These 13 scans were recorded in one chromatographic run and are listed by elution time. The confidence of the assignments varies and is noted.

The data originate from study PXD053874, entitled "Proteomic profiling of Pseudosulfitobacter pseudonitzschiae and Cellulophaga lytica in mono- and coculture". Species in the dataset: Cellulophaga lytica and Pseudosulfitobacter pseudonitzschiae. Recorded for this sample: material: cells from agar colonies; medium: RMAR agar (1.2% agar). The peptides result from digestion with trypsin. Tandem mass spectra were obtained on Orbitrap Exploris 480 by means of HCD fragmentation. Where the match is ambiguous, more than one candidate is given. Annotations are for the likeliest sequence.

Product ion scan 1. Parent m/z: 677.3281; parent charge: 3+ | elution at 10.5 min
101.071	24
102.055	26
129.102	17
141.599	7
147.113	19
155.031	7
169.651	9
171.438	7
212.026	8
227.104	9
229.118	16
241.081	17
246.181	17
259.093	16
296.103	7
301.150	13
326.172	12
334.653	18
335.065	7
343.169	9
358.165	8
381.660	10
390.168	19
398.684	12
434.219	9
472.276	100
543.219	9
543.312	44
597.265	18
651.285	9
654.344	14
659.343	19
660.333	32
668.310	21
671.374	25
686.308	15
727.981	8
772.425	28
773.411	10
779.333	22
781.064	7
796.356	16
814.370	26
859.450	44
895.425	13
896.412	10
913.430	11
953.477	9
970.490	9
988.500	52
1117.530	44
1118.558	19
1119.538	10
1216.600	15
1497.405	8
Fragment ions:
y1	147.113
y2	246.181
y4	472.276
y5	543.312
y6	671.374
y7	772.425
y8	859.450
y9	988.500
y10	1117.530
y11	1216.600
b2	259.093
b6	686.308
b7	814.370
b8	913.430
y1-18	129.102
y6-17	654.344
y9-18	970.490
b2-18	241.081
b5-18	597.265
b6-18	668.310
b6-18^2	334.653
b7-18	796.356
b7-18^2	398.684
b8-18	895.425
b8-17	896.412
a1	102.055
internal-PE	227.104
internal-VE	229.118
internal-TQA	301.150
internal-PEV	326.172
immonium Q	101.071
Sequence: EEKNNAQVEESTQAPEVK (prob. 99%)

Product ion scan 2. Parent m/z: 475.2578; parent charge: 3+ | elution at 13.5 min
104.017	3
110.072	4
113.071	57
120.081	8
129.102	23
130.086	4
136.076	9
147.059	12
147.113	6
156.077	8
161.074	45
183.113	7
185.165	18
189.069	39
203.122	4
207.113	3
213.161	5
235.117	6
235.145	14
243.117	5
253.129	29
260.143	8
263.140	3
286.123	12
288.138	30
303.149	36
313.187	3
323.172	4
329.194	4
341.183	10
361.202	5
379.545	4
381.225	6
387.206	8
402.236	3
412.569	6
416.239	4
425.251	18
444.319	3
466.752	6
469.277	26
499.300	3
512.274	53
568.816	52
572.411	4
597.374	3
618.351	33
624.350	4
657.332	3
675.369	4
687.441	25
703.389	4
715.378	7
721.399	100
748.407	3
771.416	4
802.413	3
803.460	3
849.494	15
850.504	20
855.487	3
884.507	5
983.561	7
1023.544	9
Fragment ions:
y1	156.077
y2	253.129
y3	381.225
y6	624.350
y7	721.399
y7^2	361.202
y8	849.494
y8^2	425.251
y9	1023.544
y9^2	512.274
y10^2	568.816
y10^3	379.545
y11^2	618.351
y11^3	412.569
b2	189.069
b3	288.138
y2-18	235.117
y7-18	703.389
a2	161.074
a3	260.143
internal-VI-28	185.165
internal-VI	213.161
internal-C[+71.0371]K	303.149
internal-PGSV	341.183
internal-VIC[+71.0371]	387.206
internal-PGSVK	469.277
immonium H	110.072
Sequence: GMVIC[+71.0371]KPGSVKPH (prob. 90%)

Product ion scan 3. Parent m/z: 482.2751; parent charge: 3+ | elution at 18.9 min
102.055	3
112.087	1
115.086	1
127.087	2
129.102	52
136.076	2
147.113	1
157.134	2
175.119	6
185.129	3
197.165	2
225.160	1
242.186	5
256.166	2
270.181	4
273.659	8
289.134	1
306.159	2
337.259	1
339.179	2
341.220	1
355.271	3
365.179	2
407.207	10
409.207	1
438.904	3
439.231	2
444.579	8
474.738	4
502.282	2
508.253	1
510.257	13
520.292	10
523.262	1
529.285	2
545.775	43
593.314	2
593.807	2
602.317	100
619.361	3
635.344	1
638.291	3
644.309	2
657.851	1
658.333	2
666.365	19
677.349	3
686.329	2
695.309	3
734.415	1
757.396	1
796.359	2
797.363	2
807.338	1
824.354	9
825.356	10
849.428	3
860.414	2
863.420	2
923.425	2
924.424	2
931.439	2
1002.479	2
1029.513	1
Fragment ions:
y1	175.119
y4^2	273.659
y8^2	474.738
y9^2	510.257
y10^2	545.775
y11^2	602.317
y12^2	666.365
y12^3	444.579
b2	242.186
b3	355.271
y4-17	529.285
y5-17	644.309
y6-17	757.396
y8-17	931.439
y9-17	1002.479
y11-18^2	593.314
y11-17^2	593.807
y12-17^2	657.851
b2-17	225.160
b3-18	337.259
internal-LA-28	157.134
internal-LA	185.129
internal-LAA	256.166
immonium R-17	112.087
Sequence: IKLAAACLDSQRR (prob. 90%)

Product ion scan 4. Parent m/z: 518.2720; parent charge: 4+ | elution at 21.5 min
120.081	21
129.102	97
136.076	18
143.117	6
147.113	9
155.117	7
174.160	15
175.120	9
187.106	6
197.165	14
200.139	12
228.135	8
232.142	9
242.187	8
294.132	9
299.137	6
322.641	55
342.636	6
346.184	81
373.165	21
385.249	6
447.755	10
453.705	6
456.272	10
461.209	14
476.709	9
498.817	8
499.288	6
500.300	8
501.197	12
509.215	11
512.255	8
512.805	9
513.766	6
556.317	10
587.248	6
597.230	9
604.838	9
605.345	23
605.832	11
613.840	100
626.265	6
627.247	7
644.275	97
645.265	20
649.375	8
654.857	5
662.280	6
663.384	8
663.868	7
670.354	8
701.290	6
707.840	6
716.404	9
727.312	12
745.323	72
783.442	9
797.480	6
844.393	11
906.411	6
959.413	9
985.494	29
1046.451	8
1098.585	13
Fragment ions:
y1	175.120
y2	232.142
y3	346.184
y4	461.209
y6	587.248
y6^2	294.132
y7	644.275
y7^2	322.641
y8	745.323
y8^2	373.165
y9	844.393
y10	959.413
y11	1046.451
b2	242.187
b5	499.288
b8	797.480
b9^2	456.272
b10^2	512.805
b12^2	613.840
b13^2	663.384
y5-17	501.197
y7-18	626.265
y7-17	627.247
y8-18	727.312
b9-17^2	447.755
b12-18^2	604.838
b13-17^2	654.857
prec-18^4	513.766
internal-IN-28	200.139
internal-IN	228.135
Sequence: KIAADKGINLSDVTGS(-18.01)GDNGR (prob. 85%)

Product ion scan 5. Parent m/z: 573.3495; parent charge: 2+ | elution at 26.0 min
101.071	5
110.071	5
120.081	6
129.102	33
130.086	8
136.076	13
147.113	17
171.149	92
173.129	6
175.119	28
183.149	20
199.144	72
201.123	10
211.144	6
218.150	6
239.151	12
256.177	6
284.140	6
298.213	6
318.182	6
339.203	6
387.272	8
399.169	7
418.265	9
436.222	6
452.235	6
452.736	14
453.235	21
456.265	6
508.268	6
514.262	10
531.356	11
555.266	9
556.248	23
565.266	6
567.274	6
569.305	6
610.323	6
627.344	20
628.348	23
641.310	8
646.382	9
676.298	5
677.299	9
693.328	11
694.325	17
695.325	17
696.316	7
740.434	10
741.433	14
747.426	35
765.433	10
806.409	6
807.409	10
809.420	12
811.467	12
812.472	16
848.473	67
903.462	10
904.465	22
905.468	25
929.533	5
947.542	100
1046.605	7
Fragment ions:
y1	147.113
y2	218.150
y4	418.265
y5	531.356
y6	646.382
y7	747.426
y8	848.473
y9	947.542
y10	1046.605
b2	199.144
b3	298.213
y1-18	129.102
y1-17	130.086
y2-17	201.123
y9-18	929.533
a2	171.149
Sequence: VVVTTDLSIAK (prob. 90%)

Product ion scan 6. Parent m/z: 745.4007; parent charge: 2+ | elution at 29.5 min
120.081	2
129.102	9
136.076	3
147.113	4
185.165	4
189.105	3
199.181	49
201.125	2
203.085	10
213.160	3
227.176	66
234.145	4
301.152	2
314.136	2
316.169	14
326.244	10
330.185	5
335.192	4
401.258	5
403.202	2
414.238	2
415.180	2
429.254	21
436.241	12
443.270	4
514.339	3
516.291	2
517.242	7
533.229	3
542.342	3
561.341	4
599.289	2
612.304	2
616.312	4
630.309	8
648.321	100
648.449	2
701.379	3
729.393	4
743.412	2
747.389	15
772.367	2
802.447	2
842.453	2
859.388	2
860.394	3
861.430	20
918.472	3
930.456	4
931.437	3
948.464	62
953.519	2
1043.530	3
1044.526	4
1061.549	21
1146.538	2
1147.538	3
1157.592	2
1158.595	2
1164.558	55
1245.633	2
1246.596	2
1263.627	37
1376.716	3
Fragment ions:
y1	147.113
y2	234.145
y3	335.192
y4	436.241
y6	648.321
y7	747.389
y8	861.430
y9	948.464
y10	1061.549
y11	1164.558
y12	1263.627
y13	1376.716
b2	227.176
b3	326.244
b4	429.254
b5	542.342
b7	743.412
y1-18	129.102
y6-18	630.309
y9-18	930.456
y9-17	931.437
y10-18	1043.530
y10-17	1044.526
y11-18	1146.538
y11-17	1147.538
y12-17	1246.596
a2	199.181
a4	401.258
a5	514.339
internal-LV-28	185.165
internal-IS	201.125
internal-VC	203.085
internal-LV	213.160
internal-SNV	301.152
internal-PDT	314.136
internal-LVC	316.169
internal-VCIS	403.202
internal-ISNV	414.238
internal-PDTT	415.180
Sequence: ILVCISNVPDTTSK (prob. 90%)

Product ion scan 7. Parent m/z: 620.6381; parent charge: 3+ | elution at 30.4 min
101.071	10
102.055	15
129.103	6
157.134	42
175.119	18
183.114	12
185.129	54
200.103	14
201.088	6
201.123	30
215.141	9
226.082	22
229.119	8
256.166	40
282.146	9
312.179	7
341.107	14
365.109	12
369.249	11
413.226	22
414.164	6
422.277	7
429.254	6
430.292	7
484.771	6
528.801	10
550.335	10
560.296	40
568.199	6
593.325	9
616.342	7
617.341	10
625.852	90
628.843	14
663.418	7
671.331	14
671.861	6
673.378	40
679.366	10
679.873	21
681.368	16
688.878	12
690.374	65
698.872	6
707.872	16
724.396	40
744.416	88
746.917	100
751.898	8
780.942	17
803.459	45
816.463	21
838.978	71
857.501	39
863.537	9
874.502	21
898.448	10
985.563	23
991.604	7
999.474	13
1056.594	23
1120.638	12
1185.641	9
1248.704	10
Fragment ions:
y1	175.119
y2	312.179
y3	413.226
y4	560.296
y5	673.378
y6	744.416
y7	857.501
y7^2	429.254
y8	985.563
y9	1056.594
y9^2	528.801
y10	1185.641
y10^2	593.325
y11^2	628.843
y12^2	679.366
y13^2	707.872
y8-17^2	484.771
y13-18^2	698.872
b2-18	226.082
b3-18	341.107
a1	102.055
immonium Q	101.071
Sequence: ENDSGTAEAQIALFTHR (prob. 99%)

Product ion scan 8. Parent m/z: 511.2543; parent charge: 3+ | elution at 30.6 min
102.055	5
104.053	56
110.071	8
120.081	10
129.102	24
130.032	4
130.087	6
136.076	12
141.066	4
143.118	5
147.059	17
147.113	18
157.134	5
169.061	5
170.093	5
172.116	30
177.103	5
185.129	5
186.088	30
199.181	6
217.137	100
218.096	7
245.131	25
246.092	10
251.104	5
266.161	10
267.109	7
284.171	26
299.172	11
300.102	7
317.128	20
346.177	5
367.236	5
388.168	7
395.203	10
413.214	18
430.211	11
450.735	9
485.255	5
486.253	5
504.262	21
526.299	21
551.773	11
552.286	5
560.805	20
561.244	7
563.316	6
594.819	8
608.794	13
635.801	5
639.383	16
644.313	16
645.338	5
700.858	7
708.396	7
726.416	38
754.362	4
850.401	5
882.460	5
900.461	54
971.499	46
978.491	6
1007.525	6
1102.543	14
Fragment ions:
y1	147.113
y2	284.171
y3	413.214
y4	526.299
y5	639.383
y6	726.416
y7	900.461
y7^2	450.735
y8	971.499
y8^2	486.253
y9	1102.543
y9^2	551.773
y10^2	608.794
y11^2	644.313
y12^2	700.858
b2	245.131
b4	430.211
y1-18	129.102
y1-17	130.087
y2-18	266.161
y3-18	395.203
y11-17^2	635.801
a2	217.137
internal-LA-28	157.134
internal-LA	185.129
internal-AN	186.088
internal-NM-28	218.096
internal-NM	246.092
internal-EH	267.109
internal-LAN	299.172
internal-ANM	317.128
internal-ANMA	388.168
immonium E	102.055
immonium M	104.053
immonium H	110.071
Sequence: MLANMAC[+71.0371]SLIEHK (prob. 90%)

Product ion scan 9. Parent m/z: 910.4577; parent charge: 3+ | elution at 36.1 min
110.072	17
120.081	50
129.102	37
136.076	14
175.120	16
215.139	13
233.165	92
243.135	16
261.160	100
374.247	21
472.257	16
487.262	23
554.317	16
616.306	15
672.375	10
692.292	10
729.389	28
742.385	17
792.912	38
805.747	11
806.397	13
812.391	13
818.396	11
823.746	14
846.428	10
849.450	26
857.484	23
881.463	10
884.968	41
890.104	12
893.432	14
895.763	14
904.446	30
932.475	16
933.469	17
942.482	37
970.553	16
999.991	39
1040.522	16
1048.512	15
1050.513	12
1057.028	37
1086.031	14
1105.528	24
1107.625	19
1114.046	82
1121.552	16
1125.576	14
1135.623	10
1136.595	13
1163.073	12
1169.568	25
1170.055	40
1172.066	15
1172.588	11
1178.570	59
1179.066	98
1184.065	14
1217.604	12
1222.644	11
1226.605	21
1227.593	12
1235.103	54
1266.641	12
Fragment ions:
y1	175.120
y4	487.262
y5	616.306
y6	729.389
y7	857.484
y8	970.553
y9	1107.625
y9^2	554.317
y10	1222.644
y12^2	742.385
y13^2	792.912
y14^2	849.450
y15^2	884.968
y16^2	942.482
y17^2	999.991
y18^2	1057.028
y19^2	1114.046
y20^2	1178.570
y21^2	1235.103
b2	261.160
b3	374.247
b20^2	1179.066
b21^2	1227.593
y16-18^2	933.469
y19-17^2	1105.528
y20-18^2	1169.568
y21-17^2	1226.605
b18-18^2	1048.512
b20-18^2	1170.055
a2	233.165
prec-18^3	904.446
internal-LT	215.139
internal-LE	243.135
immonium H	110.072
immonium F	120.081
Sequence: FLLENNDDALTNFDHLKLENPTR (prob. 99%)

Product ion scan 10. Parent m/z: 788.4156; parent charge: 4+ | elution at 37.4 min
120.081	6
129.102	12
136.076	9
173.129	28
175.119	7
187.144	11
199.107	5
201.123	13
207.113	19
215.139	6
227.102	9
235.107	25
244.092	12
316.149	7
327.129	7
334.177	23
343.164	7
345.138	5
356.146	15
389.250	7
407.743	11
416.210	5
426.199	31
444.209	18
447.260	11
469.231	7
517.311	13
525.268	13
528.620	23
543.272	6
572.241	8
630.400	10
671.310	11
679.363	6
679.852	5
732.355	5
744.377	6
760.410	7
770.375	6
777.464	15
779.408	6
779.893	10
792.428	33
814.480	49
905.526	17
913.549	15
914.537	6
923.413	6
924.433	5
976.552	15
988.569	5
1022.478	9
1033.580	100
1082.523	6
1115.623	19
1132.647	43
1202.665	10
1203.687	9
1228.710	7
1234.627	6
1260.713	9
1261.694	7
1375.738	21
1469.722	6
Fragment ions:
y1	175.119
y7	814.480
y7^2	407.743
y8	913.549
y10	1115.623
y11	1228.710
y14^2	792.428
y14^3	528.620
b2	235.107
b3	334.177
b4	447.260
a2	207.113
internal-PEE	356.146
internal-PEEI	469.231
internal-PEEIC	572.241
internal-PEEICV	671.310
immonium F	120.081
immonium Y	136.076
Sequence: SFVLVTNKVSYDDVPEEICVVPTIKEAR (prob. 90%)

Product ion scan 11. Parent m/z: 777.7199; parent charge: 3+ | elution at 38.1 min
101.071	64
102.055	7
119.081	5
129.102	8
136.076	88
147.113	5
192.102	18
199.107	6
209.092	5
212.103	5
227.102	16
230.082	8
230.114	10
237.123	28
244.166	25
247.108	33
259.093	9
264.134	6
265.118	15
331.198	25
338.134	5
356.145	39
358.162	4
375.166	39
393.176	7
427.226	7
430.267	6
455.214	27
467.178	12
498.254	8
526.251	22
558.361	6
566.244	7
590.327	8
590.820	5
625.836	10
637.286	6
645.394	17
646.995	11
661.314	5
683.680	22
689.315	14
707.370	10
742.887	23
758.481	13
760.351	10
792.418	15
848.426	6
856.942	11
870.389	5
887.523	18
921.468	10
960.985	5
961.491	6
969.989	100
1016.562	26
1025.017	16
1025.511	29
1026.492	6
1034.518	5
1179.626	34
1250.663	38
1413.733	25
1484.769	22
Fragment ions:
y1	147.113
y2	244.166
y3	331.198
y4	430.267
y5	558.361
y6	645.394
y7	758.481
y8	887.523
y9	1016.562
y10	1179.626
y11	1250.663
y11^2	625.836
y12	1413.733
y12^2	707.370
y13	1484.769
y13^2	742.887
y14^2	792.418
y15^2	856.942
y16^2	921.468
y17^2	969.989
y17^3	646.995
b2	265.118
b3	393.176
y1-18	129.102
y15-17^2	848.426
y17-18^2	960.985
y18-18^2	1025.017
y18-17^2	1025.511
b2-18	247.108
b3-18	375.166
a2	237.123
internal-PE-28	199.107
internal-PE-18	209.092
internal-TQ-18	212.103
internal-PE	227.102
internal-TQ	230.114
internal-EE	259.093
internal-PEE-18	338.134
internal-PEE	356.145
internal-EEV	358.162
internal-PEEV	455.214
internal-PEEVA	526.251
internal-PEEVAY	689.315
immonium Q	101.071
immonium E	102.055
immonium Y	136.076
y17-18^2 13C	961.491
Sequence: YTQPEEVAYAYEELSKVSPK (prob. 99%)

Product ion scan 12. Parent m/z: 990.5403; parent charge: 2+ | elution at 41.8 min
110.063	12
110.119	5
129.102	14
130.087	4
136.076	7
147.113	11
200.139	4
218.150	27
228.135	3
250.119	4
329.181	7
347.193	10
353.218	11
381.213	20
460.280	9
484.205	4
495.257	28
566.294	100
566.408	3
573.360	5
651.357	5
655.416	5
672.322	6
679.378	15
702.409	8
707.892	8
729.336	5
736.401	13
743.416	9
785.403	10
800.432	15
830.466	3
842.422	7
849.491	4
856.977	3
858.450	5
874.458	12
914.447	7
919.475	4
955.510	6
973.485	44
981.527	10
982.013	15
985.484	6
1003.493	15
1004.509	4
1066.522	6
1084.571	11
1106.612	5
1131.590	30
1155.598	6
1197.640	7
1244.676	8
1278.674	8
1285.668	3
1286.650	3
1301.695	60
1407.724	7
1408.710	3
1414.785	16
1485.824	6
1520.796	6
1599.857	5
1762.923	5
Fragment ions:
y1	147.113
y2	218.150
y3	347.193
y4	460.280
y5	573.360
y6	702.409
y8	874.458
y9	1003.493
y10	1131.590
y11	1244.676
y12	1301.695
y12^2	651.357
y13	1414.785
y13^2	707.892
y14	1485.824
y14^2	743.416
y15	1599.857
y15^2	800.432
y16^2	856.977
b4	381.213
b5	495.257
b6	566.294
b7	679.378
b8	736.401
b9	849.491
b11	1106.612
b13	1278.674
b14	1407.724
b15	1520.796
b17	1762.923
y1-18	129.102
y1-17	130.087
y2-18	200.139
y3-18	329.181
y9-18	985.484
b3-18	250.119
a4	353.218
prec-18^2	981.527
prec-17^2	982.013
internal-IN	228.135
Sequence: LN(-17.03)GINAIGIKEGDELLEAK (prob. 60%)

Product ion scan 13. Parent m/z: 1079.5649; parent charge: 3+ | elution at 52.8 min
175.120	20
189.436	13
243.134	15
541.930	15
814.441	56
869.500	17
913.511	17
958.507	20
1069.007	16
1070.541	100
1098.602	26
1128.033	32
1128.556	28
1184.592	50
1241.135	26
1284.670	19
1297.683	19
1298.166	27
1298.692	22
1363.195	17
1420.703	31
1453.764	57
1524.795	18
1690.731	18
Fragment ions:
y1	175.120
y7	814.441
y8	913.511
y10	1098.602
y19^2	1070.541
y20^2	1128.033
y21^2	1184.592
y22^2	1241.135
y23^2	1297.683
y24^2	1363.195
b8	869.500
Sequence: GVIQNMLIIDPLTPVYYADGQVPQSVIDR with a sodium ion in place of a proton (+21.982 Da); the site is not settled (prob. 40%)